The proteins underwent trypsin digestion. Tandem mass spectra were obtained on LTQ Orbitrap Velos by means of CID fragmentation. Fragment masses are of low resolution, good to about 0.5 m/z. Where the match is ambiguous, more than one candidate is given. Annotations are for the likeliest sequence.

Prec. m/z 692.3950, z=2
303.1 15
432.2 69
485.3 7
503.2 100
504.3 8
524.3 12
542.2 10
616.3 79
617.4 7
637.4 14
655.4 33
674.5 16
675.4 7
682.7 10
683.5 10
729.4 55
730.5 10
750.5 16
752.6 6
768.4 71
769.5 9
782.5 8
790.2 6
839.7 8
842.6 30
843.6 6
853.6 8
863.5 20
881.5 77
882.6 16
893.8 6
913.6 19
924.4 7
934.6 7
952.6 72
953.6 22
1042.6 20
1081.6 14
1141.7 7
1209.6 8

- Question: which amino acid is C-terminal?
  R (arginine).

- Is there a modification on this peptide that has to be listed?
  None to report.

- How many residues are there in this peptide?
  Length: 12 residues.

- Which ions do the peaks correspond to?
  y2 303.1
y3 432.2
y4-H2O 485.3
y4 503.2
y4 iso1 504.3
b5-H2O 524.3
b5 542.2
y5 616.3
y5 iso1 617.4
b6-H2O 637.4
b6 655.4
y6 729.4
y6 iso1 730.5
b7-H2O 750.5
b7 768.4
b7 iso1 769.5
y7 842.6
y7 iso1 843.6
a8 853.6
b8-H2O 863.5
b8 881.5
b8 iso1 882.6
y8 913.6
b9-H2O 934.6
b9 952.6
b9 iso1 953.6
y9 1042.6
b10 1081.6
y10 1141.7
b11 1209.6

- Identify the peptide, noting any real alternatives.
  {"ELVEALLIAEQR": "99%"}

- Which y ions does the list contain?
  y2, y3, y4, y5, y6, y7, y8, y9 and y10.

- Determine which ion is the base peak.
  At m/z 503.2 the ion is y4, which denotes the last 4 residues (AEQR), charge 1+.